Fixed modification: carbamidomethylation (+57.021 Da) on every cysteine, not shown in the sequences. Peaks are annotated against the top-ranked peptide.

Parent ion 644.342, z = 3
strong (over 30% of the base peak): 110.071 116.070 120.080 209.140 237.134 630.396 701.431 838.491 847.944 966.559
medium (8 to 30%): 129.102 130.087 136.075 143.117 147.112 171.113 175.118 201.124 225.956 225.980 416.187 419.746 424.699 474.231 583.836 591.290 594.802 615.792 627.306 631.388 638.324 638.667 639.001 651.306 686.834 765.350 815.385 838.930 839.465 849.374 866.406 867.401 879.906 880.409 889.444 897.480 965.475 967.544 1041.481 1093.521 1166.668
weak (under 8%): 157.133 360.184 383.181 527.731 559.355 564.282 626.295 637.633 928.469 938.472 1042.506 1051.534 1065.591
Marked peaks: 175.118 y1 | 559.355 y5 | 630.396 y6 | 701.431 y7 | 838.491 y8 | 419.746 y8 2+ | 966.559 y9 | 1166.668 y11 | 583.836 y11 2+ | 847.944 y16 2+ | 897.480 y17 2+ | 237.134 b2 | 765.350 b7 | 383.181 b7 2+ | 866.406 b8 | 965.475 b9 | 1093.521 b10 | 615.792 b11 2+ | 651.306 b12 2+ | 686.834 b13 2+ | 838.930 y16-H2O 2+ | 849.374 b8-NH3 | 424.699 b8-H2O 2+ | 474.231 b9-H2O 2+ | 209.140 a2 | 638.667 p-NH3 3+ | 201.124 internal VT | 110.071 imm H | 639.001 p-NH3 3+ iso1 | 867.401 b8 iso1
Assignment: HVEEGNVTVQHAALSALR
Chance of being right: 99%
Other candidates: none close
Modified residues: none
Formula: C82H135N27O27
Matched intensity: 59%
Protein's organism: Scophthalmus maximus
Observed mass: 1930.004 Da
Residues the ladder does not order: E3-V7, L14-L17

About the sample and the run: Taxon: Scophthalmus maximus. Conditions of this sample: material: liver lipid droplets; time: 48 hours post-injection; treatment: PBS injection (control). Protease for the digest: trypsin. Mass spectrometer: Q Exactive HF. Fragmentation method: HCD.